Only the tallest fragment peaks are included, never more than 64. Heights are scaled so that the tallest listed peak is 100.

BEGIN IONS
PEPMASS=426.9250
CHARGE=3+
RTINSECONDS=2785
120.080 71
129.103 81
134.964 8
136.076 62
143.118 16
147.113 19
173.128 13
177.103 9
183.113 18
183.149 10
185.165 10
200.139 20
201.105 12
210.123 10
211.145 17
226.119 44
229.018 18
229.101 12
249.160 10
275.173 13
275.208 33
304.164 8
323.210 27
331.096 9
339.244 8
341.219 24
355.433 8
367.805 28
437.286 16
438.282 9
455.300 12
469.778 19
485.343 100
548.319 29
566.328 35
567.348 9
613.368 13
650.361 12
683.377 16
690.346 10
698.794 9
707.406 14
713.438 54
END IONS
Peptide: QVLPQPMPIKK, firm, 99%
Modifications: none; Elemental formula: C59H103N15O14S; Precursor mass error: +0.2 ppm; Explained intensity: 47%; Cleavages seen: 5 of 10; Taxon: Homo sapiens; Precursor neutral mass: 1277.753 Da; Residues whose order the peaks leave open: Q1-L3, P4-Q5, P6-M7, P8-I9
Matched peaks:
ion	m/z
y1	147.113
y2	275.208
y4	485.343
y6	713.438
y8 2+	469.778
b3	341.219
b5	566.328
y1-H2O	129.103
y10-NH3 2+	567.348
b2-H2O	210.123
b3-H2O	323.210
b5-H2O	548.319
a2	200.139

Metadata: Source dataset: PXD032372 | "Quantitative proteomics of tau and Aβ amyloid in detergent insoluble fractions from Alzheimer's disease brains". Sample species: Homo sapiens. Conditions of this sample: material: frontal cortex; clinical group: Alzheimer's disease. The peptides result from digestion with trypsin. Instrument: Orbitrap Eclipse; fragmentation: HCD.